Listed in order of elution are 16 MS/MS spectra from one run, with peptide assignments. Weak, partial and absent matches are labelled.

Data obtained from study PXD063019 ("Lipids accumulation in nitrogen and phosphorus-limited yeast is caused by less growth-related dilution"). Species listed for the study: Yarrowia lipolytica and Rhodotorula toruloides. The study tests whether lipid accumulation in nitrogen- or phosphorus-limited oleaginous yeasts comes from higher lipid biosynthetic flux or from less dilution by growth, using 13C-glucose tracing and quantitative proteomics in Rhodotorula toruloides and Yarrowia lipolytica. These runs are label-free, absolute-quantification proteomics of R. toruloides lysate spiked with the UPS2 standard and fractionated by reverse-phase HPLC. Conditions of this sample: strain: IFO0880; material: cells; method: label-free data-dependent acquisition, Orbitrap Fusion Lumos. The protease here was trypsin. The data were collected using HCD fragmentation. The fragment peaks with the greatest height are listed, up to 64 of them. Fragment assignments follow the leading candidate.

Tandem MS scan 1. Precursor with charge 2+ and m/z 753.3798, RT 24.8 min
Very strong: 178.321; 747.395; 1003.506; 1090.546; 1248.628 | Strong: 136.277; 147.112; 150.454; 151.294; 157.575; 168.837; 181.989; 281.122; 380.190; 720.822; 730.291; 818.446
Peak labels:
  147.112 y1
  747.395 y8
  818.446 y9
  1003.506 y11
  1090.546 y12
  1248.628 y14
Candidates, best first:
1. ASVSASGQASSAANVAK: fairly high

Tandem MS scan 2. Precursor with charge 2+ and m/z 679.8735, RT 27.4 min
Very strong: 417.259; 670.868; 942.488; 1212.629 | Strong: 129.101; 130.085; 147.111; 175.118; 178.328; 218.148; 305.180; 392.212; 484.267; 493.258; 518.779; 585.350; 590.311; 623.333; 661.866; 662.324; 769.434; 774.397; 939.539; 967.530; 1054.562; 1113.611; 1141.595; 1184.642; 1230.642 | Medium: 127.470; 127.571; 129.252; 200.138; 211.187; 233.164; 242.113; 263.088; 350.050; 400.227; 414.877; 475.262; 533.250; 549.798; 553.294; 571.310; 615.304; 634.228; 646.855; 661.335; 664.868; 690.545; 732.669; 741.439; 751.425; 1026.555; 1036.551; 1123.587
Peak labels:
  147.111 y1
  218.148 y2
  305.180 y3
  392.212 y4
  493.258 y5
  590.311 y6
  774.397 y8
  942.488 y10
  549.798 y11++
  623.333 y12++
  417.259 b3
  585.350 b5
  769.434 b7
  967.530 b9
  484.267 b9++
  1054.562 b10
  1141.595 b11
  571.310 b11++
  1212.629 b12
  129.101 y1-H2O
  130.085 y1-NH3
  200.138 y2-H2O
  400.227 b3-NH3
  751.425 b7-H2O
  475.262 b9-H2O++
  1036.551 b10-H2O
  518.779 b10-H2O++
  1123.587 b11-H2O
  233.164 a2
  741.439 a7
  939.539 a9
  1184.642 a12
  670.868 prec-H2O++
Candidates, best first:
1. IFRPAPSPTSSAK: high

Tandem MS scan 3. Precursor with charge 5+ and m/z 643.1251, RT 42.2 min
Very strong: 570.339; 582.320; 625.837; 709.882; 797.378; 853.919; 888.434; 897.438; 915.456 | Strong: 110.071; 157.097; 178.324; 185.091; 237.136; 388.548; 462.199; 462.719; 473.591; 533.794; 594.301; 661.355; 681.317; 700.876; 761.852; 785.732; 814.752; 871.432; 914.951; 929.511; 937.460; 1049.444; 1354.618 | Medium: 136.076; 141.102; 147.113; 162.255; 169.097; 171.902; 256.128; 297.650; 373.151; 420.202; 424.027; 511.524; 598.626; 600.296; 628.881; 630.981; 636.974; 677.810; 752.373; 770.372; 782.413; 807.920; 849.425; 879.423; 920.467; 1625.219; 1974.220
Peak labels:
  570.339 y5
  782.413 y7
  533.794 y10++
  582.320 y11++
  388.548 y11+++
  625.837 y12++
  661.355 y13++
  709.882 y14++
  473.591 y14+++
  929.511 y19++
  785.732 y23+++
  814.752 y24+++
  770.372 b8
  1354.618 b13
  677.810 b13++
  761.852 b15++
  797.378 b16++
  853.919 b17++
  897.438 b18++
  598.626 b18+++
  630.981 b19+++
  700.876 y14-H2O++
  237.136 b2-NH3
  594.301 b6-H2O
  297.650 b6-H2O++
  752.373 b8-H2O
  420.202 b9-H2O++
  888.434 b18-H2O++
  937.460 b19-NH3++
  141.102 int(PA-CO)
  157.097 int(PS-CO)
  169.097 int(PA)
  185.091 int(PS)
  256.128 int(SPA)
  110.071 imm. H
Candidates, best first:
1. RPSPSSSASSWSHPAALSPASPAGRPDPVAQR: fairly high

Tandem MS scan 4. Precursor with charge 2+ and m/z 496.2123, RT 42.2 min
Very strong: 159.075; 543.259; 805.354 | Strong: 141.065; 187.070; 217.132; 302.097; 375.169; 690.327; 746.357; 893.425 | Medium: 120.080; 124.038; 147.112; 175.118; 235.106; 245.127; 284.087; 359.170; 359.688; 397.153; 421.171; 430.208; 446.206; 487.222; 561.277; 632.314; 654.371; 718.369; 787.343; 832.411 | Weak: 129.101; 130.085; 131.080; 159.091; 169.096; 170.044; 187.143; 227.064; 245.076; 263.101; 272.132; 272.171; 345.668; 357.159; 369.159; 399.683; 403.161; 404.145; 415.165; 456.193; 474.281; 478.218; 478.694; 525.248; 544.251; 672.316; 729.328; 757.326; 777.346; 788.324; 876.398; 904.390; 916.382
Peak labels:
  147.112 y1
  375.169 y2
  446.206 y3
  543.259 y4
  272.132 y4++
  690.327 y5
  345.668 y5++
  805.354 y6
  187.070 b2
  302.097 b3
  129.101 y1-H2O
  130.085 y1-NH3
  357.159 y2-H2O
  525.248 y4-H2O
  787.343 y6-H2O
  788.324 y6-NH3
  916.382 y7-H2O
  284.087 b3-H2O
  159.075 a2
  169.096 int(PA)
  217.132 int(FP-CO)
  227.064 int(ED-H2O)
  235.106 int(DF-CO)
  245.076 int(ED)
  245.127 int(FP)
  263.101 int(DF)
  397.153 int(PAC(nem))
  120.080 imm. F
Candidates, best first:
1. GEDFPAC(nem)K: high

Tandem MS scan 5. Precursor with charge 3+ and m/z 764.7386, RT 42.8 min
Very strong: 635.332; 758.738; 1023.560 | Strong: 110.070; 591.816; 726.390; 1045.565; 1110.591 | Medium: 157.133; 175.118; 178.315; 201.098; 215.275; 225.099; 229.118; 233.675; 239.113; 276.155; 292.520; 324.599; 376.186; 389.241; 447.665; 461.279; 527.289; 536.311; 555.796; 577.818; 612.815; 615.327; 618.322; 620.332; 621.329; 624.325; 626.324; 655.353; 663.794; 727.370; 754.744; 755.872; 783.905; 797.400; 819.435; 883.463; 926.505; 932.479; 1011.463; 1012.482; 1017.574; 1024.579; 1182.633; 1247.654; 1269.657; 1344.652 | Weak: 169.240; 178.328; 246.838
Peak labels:
  175.118 y1
  527.289 y5
  655.353 y7
  726.390 y8
  926.505 y10
  1023.560 y11
  1110.591 y12
  555.796 y12++
  1247.654 y13
  624.325 y13++
  932.479 b9
  1045.565 b10
  1182.633 b11
  591.816 b11++
  1269.657 b12
  635.332 b12++
  727.370 b14++
  819.435 b16++
  883.463 b18++
  615.327 y13-H2O++
  626.324 b12-H2O++
  1017.574 a10
  758.738 prec-H2O+++
  225.099 int(HS)
  110.070 imm. H
Candidates, best first:
1. RLSVSTNSSLHSPSLAGAPASPR: fairly high

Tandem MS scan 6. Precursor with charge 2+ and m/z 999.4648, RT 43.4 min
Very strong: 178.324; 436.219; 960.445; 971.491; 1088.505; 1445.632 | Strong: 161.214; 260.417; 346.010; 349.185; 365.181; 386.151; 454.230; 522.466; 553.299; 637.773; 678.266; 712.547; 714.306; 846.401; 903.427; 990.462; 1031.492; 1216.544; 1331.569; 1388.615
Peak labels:
  349.185 y3
  846.401 y9
  903.427 y10
  960.445 y11
  1031.492 y12
  1088.505 y13
  1216.544 y15
  1331.569 y16
  1388.615 y17
  1445.632 y18
  454.230 b5
  553.299 b6
  714.306 y18-H2O++
  365.181 b4-H2O
  436.219 b5-H2O
  990.462 prec-H2O++
Candidates, best first:
1. (pyro)-QIASAVGGDGAGAGGPQSGGASSR: fairly high

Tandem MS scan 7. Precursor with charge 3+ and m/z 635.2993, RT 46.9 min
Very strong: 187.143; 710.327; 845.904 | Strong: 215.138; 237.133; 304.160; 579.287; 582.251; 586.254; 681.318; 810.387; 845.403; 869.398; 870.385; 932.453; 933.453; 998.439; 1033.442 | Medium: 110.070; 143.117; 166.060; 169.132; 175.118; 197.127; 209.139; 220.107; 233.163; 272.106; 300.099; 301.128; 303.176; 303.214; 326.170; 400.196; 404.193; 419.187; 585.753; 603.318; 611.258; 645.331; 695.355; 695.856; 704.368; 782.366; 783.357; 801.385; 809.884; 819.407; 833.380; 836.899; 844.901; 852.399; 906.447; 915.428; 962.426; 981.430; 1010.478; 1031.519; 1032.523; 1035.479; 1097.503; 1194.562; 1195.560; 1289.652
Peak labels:
  175.118 y1
  304.160 y2
  419.187 y3
  582.251 y4
  681.318 y5
  782.366 y6
  869.398 y7
  998.439 y8
  1097.503 y9
  1194.562 y10
  237.133 b2
  579.287 b5
  710.327 b6
  404.193 b7++
  906.447 b8
  209.139 a2
  326.170 int(PVE)
  110.070 imm. H
  1195.560 y10 iso1
Candidates, best first:
1. VHVDQMPVESTVYDER: high

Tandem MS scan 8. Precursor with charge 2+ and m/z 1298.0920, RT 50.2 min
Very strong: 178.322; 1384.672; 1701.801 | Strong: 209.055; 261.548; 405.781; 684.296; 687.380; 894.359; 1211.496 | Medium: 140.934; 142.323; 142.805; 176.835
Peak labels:
  687.380 y6
  1384.672 y12
  1701.801 y15
  1211.496 b13
Candidates, best first:
1. SSSSSTAQASPGYPLQDEDSPIQSR: low

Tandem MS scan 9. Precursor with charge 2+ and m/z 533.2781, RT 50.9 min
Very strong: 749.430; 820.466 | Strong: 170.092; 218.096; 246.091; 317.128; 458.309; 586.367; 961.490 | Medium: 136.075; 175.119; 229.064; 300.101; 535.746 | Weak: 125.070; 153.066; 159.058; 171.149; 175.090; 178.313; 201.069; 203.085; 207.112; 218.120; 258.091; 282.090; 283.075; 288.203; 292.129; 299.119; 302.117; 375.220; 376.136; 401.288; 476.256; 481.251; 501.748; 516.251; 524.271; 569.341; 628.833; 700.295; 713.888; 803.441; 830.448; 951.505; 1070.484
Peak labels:
  175.119 y1
  288.203 y2
  401.288 y3
  458.309 y4
  586.367 y5
  749.430 y6
  375.220 y6++
  820.466 y7
  951.505 y8
  476.256 y8++
  246.091 b2
  317.128 b3
  569.341 y5-NH3
  803.441 y7-NH3
  229.064 b2-NH3
  299.119 b3-H2O
  300.101 b3-NH3
  218.096 a2
  524.271 prec-H2O++
  175.090 int(MA-CO)
  203.085 int(MA)
  292.129 int(YQ)
  136.075 imm. Y
Candidates, best first:
1. NMAYQGLLR: high

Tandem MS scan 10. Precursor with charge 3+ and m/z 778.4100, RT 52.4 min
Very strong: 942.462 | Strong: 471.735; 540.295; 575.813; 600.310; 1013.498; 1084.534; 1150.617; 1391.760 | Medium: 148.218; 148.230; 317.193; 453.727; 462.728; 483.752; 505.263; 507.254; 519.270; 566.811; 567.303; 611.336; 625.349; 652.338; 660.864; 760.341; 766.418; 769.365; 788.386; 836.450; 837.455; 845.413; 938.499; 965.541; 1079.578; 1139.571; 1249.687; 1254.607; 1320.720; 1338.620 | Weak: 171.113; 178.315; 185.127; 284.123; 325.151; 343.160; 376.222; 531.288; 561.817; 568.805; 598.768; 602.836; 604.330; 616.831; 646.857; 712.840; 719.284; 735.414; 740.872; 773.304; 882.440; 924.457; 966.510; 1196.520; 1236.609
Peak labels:
  317.193 y3
  600.310 y6
  788.386 y8
  845.413 y9
  942.462 y10
  471.735 y10++
  1013.498 y11
  507.254 y11++
  1084.534 y12
  185.127 b2
  965.541 b9
  1079.578 b10
  540.295 b10++
  1150.617 b11
  575.813 b11++
  1249.687 b12
  625.349 b12++
  1320.720 b13
  660.864 b13++
  1391.760 b14
  924.457 y10-H2O
  462.728 y10-H2O++
  531.288 b10-H2O++
  566.811 b11-H2O++
  567.303 b11-NH3++
  616.831 b12-NH3++
  171.113 int(AV)
  284.123 int(PAD)
  343.160 int(PGST)
Candidates, best first:
1. LAQTLHSTLNAVAAPGSTPADAAR: fairly high

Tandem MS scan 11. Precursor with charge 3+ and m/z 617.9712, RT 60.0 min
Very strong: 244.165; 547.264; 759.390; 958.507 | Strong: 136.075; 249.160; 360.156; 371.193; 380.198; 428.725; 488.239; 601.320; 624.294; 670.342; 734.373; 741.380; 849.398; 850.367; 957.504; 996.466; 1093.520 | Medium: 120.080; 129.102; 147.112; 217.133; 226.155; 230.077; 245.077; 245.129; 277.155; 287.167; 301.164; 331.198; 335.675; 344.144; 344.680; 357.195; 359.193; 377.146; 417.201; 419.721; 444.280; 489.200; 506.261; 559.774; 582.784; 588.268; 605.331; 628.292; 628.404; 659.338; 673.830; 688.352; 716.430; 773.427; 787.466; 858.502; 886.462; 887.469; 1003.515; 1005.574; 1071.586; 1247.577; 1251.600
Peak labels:
  147.112 y1
  244.165 y2
  359.193 y3
  506.261 y4
  605.331 y5
  734.373 y6
  849.398 y7
  996.466 y8
  1093.520 y9
  547.264 y9++
  582.784 y10++
  1251.600 y11
  417.201 b4
  488.239 b5
  601.320 b6
  301.164 b6++
  688.352 b7
  344.680 b7++
  759.390 b8
  380.198 b8++
  428.725 b9++
  1003.515 b10
  559.774 b11++
  1247.577 b12
  624.294 b12++
  673.830 b13++
  129.102 y1-H2O
  226.155 y2-H2O
  670.342 b7-H2O
  335.675 b7-H2O++
  741.380 b8-H2O
  371.193 b8-H2O++
  419.721 b9-H2O++
  217.133 int(PF-CO)
  245.077 int(DE)
  245.129 int(PF)
  344.144 int(DEV)
  360.156 int(PFD)
  489.200 int(PFDE)
  588.268 int(PFDEV)
  120.080 imm. F
Candidates, best first:
1. AAHHAISAPFDEVFDPK: high

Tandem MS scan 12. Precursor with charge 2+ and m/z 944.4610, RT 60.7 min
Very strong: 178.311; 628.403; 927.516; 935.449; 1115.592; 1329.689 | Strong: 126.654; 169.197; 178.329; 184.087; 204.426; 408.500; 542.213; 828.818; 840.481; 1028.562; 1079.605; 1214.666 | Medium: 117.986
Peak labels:
  628.403 y6
  840.481 y8
  927.516 y9
  1028.562 y10
  1115.592 y11
  1214.666 y12
  1329.689 y13
  542.213 b5-NH3
  935.449 prec-H2O++
Candidates, best first:
1. QSDDIDVSTSPDPITGLK: fairly high

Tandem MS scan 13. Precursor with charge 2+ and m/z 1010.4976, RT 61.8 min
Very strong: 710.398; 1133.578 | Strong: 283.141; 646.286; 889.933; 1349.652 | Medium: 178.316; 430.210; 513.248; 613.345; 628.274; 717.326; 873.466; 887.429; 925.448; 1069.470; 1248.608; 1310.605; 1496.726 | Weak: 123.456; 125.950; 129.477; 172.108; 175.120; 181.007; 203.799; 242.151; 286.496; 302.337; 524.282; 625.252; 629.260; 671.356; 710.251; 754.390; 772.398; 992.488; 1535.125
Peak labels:
  175.120 y1
  613.345 y7
  710.398 y8
  873.466 y9
  1133.578 y11
  1248.608 y12
  1349.652 y13
  1496.726 y14
  889.933 y17++
  925.448 y18++
  242.151 b3
  524.282 b6
  671.356 b7
  772.398 b8
  887.429 b9
  1310.605 b12
  754.390 b8-H2O
  283.141 int(PGQ)
  430.210 int(PGQF)
  646.286 int(PGQFTD)
Candidates, best first:
1. LGAPGQFTDPYYPPGGGVAR: high

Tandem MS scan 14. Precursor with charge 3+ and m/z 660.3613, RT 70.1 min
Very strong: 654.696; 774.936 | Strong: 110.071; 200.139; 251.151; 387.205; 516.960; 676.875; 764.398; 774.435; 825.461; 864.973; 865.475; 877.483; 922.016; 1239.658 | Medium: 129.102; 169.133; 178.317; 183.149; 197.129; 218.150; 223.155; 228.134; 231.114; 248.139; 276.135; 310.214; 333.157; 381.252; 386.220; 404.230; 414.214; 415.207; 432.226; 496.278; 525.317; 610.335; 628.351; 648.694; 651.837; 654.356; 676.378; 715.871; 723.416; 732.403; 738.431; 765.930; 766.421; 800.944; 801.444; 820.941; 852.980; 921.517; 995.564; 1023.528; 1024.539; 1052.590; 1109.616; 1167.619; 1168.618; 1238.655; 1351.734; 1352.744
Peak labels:
  218.150 y2
  525.317 y5
  738.431 y7
  825.461 y8
  995.564 y10
  1052.590 y11
  1167.619 y12
  1238.655 y13
  1351.734 y14
  676.378 y14++
  774.435 y16++
  276.135 b2
  333.157 b3
  432.226 b4
  628.351 b6
  129.102 y1-H2O
  200.139 y2-H2O
  404.230 y8-H2O++
  921.517 y9-NH3
  765.930 y16-NH3++
  414.214 b4-H2O
  610.335 b6-H2O
  723.416 b7-H2O
  1023.528 b11-H2O
  248.139 a2
  654.356 prec-H2O+++
  654.696 prec-NH3+++
  228.134 int(GGI)
  310.214 int(PVI)
  381.252 int(PVIA)
  496.278 int(PVIAD)
  110.071 imm. H
  1024.539 b11-H2O iso1
  1168.618 y12 iso1
  1239.658 y13 iso1
  1352.744 y14 iso1
Candidates, best first:
1. QFGVPVIADGGISNVGHIAK: high

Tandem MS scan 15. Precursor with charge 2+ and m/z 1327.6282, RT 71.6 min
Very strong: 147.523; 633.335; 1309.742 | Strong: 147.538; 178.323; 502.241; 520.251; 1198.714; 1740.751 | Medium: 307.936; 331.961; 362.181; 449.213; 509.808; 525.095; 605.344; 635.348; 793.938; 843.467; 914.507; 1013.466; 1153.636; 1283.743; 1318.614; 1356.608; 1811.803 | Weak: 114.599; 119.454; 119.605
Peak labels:
  1013.466 y9
  1740.751 y18
  1811.803 y19
  362.181 b3
  449.213 b4
  520.251 b5
  633.335 b6
  843.467 b8
  914.507 b9
  502.241 b5-H2O
  605.344 a6
  1318.614 prec-H2O++
Candidates, best first:
1. (pyro)-QLHSAIPIAPESAGGGGDMSFSTSTPR: fairly high

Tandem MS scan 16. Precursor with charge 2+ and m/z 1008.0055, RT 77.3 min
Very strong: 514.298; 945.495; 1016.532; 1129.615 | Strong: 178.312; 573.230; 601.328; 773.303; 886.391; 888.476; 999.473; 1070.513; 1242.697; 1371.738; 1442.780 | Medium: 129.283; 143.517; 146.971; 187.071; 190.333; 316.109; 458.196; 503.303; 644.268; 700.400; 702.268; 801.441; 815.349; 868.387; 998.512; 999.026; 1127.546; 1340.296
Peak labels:
  514.298 y5
  601.328 y6
  700.400 y7
  801.441 y8
  888.476 y9
  945.495 y10
  1016.532 y11
  1129.615 y12
  1242.697 y13
  1371.738 y14
  1442.780 y15
  187.071 b2
  316.109 b3
  573.230 b5
  644.268 b6
  773.303 b7
  886.391 b8
  999.473 b9
  1070.513 b10
  1127.546 b11
  998.512 y11-H2O
  868.387 b8-H2O
Candidates, best first:
1. ADEWAAELLAGSTVSPAQAK: high